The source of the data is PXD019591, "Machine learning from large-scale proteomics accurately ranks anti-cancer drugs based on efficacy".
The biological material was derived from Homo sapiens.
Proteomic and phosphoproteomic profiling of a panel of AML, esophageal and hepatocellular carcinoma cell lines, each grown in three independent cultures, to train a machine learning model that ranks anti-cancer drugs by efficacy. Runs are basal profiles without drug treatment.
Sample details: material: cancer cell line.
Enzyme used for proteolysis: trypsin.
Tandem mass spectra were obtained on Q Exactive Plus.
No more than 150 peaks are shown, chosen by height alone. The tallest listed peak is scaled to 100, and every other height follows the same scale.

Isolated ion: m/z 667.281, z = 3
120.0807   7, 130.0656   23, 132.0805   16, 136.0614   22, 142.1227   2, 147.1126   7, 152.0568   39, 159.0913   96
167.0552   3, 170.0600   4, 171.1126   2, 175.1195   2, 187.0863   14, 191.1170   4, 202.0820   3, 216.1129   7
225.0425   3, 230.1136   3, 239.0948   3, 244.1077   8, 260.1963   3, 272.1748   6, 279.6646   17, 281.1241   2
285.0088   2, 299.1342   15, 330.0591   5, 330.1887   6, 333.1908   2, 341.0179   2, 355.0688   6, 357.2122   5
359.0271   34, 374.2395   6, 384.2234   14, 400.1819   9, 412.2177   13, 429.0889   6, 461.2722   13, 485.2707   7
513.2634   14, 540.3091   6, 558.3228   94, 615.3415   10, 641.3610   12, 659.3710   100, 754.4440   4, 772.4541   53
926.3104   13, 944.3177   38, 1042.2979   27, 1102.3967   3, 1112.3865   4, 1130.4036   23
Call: KDDS[Phospho]DDDGGGWITPSNIK
Conf.: 90%
Chemical formula: C80H123N22O36P
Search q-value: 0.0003
Source protein: RNA-binding protein NOB1 (NOB1, Q9ULX3)
Species: Homo sapiens
Order not fixed by the main ion series: K1-G10
Fragment assignments: 147.1126 is y1 | 159.0913 is imm(W) | 202.0820 is internal SN | 216.1129 is internal GW-CO | 244.1077 is internal GW | 260.1963 is y2 | 279.6646 is y5++ | 281.1241 is internal PSN-H2O | 299.1342 is internal PSN | 330.1887 is y6++ | 357.2122 is y3-NH3 | 374.2395 is y3 | 400.1819 is internal TPSN | 412.2177 is internal PSNI | 461.2722 is y4 | 540.3091 is y5-H2O | 558.3228 is y5 | 641.3610 is y6-H2O | 659.3710 is y6 | 754.4440 is y7-H2O | 772.4541 is y7 | 944.3177 is b10-H3PO4 | 1042.2979 is b10 | 1130.4036 is b11-H3PO4